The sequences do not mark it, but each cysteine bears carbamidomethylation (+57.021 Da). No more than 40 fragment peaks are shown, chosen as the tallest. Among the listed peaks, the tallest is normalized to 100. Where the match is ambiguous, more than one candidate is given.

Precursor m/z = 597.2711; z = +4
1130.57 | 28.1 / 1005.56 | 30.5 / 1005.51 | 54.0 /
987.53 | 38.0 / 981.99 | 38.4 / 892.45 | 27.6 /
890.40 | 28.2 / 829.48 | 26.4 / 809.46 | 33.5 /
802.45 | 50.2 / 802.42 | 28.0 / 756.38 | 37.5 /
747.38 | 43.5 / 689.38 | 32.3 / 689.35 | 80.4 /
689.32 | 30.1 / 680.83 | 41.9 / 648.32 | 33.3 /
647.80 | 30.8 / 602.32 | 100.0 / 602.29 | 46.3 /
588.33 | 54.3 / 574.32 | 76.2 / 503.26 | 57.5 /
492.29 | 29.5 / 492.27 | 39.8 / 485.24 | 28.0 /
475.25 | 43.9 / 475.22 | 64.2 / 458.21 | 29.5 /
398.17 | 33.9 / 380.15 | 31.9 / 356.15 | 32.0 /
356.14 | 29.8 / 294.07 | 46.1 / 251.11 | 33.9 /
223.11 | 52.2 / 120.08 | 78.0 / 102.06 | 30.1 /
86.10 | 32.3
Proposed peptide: RQMSVPGIFNPHEIPEEMCD - uncertain, 60% / something unlisted - uncertain, 40%
Neutral mass: 2385.055 Da
Peaks accounted for: 86.10 = Imm-L/I, 102.06 = Imm-E, 120.08 = Imm-F, 294.07 = y2, 747.38 = b13++, 756.38 = b7, 1130.57 = b10

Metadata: The sample was obtained from Homo sapiens. Shotgun proteome profiling of a human induced pluripotent stem cell line using a long monolithic silica C18 column without prefractionation. Replicate injections were measured to build a protein database; no experimental comparison is designed. The protein sample was treated with trypsin for digestion. The mass spectrometer used for acquisition was TripleTOF 5600.